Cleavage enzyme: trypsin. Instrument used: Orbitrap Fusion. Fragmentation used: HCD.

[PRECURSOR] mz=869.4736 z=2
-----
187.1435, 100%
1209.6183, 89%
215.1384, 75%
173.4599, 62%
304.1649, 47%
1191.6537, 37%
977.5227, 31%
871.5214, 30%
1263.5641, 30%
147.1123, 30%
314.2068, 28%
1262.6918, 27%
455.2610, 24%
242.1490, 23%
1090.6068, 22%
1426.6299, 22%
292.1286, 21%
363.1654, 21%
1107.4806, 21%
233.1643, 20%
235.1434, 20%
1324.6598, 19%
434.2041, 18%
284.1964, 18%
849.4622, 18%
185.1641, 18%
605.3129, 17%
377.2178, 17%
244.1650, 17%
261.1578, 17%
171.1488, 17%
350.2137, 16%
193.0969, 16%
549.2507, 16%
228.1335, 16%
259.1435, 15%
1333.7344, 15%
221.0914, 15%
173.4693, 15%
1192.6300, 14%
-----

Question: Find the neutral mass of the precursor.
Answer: 1736.933 Da; that is (m/z − 1.00728) times 2.

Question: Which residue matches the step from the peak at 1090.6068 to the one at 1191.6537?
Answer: A difference of 101.0469 is observed; it matches threonine (T), residue mass 101.0477.

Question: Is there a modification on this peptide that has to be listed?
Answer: No, there is none to report.

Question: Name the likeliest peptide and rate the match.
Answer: LAGYAATIQSTNVSTLK
Chance of being right: 99%

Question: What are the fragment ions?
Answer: 147.11 y_1 | 242.15 b_3 | 849.46 y_8 | 977.52 y_9 | 1090.61 y_10 | 1191.65 y_11 | 1262.69 y_12 | 1333.73 y_13
Probably mixed in: TIVYGVNDDTLTADDK, charge 2, m/z 870.42; its peaks: 215.14 b_2 | 314.21 b_3 | 549.25 y_5 | 1107.48 y_10 | 1263.56 y_12 | 1426.63 y_13